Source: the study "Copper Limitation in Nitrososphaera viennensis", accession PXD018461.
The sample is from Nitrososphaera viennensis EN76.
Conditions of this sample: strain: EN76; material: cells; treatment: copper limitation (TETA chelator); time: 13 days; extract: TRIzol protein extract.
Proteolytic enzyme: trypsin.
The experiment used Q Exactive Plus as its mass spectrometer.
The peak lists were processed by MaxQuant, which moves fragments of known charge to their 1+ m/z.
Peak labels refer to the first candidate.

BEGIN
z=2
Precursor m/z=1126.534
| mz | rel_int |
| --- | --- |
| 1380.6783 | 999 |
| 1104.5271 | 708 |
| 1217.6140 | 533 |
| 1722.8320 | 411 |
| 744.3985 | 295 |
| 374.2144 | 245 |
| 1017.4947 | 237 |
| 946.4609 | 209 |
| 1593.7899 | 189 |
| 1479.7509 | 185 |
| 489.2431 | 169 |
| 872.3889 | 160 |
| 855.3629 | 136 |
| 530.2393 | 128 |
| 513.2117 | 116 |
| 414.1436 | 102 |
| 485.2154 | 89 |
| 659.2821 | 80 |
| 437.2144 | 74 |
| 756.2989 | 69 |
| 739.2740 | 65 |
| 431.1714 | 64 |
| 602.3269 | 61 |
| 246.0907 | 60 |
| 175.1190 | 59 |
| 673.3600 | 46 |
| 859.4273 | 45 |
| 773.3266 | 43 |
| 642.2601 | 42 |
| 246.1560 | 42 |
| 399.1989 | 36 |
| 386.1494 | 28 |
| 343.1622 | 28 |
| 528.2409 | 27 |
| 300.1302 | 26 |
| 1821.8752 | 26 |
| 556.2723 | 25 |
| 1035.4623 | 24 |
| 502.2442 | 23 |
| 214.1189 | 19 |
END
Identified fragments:
175.12,y1
246.16,y2
374.21,y3
489.24,y4
602.33,y5
673.36,y6
744.40,y7
859.43,y8
946.46,y9
1017.49,y10
1104.53,y11
1217.61,y12
1380.68,y13
1479.75,y14
1593.79,y15
1722.83,y16
246.09,b3
431.17,b5
530.24,b6
659.28,b7
773.33,b8
872.39,b9
1035.46,b10
414.14,b5-NH3
513.21,b6-NH3
642.26,b7-NH3
756.30,b8-NH3
855.36,b9-NH3
502.24,a6
214.12,NV internal
300.13,GGAN internal
343.16,NVE internal
Proposed sequence: MGGANVENVYLSASDAAIDQAR - very strong
Mods: none | Bonds covered: 18 of 21 | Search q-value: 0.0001 | Order taken from the database: M1-G3, A4-N5